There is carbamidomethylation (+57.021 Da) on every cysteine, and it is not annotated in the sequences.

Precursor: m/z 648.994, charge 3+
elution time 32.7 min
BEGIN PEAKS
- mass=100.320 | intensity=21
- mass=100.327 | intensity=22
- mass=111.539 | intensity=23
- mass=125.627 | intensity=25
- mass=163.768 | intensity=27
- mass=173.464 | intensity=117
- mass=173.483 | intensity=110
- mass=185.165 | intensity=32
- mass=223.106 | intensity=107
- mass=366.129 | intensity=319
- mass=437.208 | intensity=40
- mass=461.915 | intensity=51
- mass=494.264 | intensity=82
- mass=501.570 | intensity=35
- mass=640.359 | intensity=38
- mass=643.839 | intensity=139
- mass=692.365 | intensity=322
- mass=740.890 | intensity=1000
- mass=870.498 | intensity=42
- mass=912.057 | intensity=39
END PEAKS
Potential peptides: {"SYDVPPPNGESLKDTVAR": 0.60}
Precursor neutral mass: 1943.960 Da
Fragment matches:
ion	m/z
y14^2+	740.890
y13^2+	692.365
b3	366.129
y12^2+	643.839
a2	223.106

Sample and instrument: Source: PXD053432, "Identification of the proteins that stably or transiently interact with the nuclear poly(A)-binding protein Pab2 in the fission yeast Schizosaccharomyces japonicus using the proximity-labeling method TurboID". The sample comes from Schizosaccharomyces japonicus. Sample details: material: vegetative cells; genotype: Pab2-TurboID fusion; treatment: bait: Pab2-TurboID proximity labeling; extract: streptavidin enrichment of biotinylated proteins. Proteolytic enzyme: trypsin. Acquisition details: instrument Orbitrap Fusion, fragmentation HCD.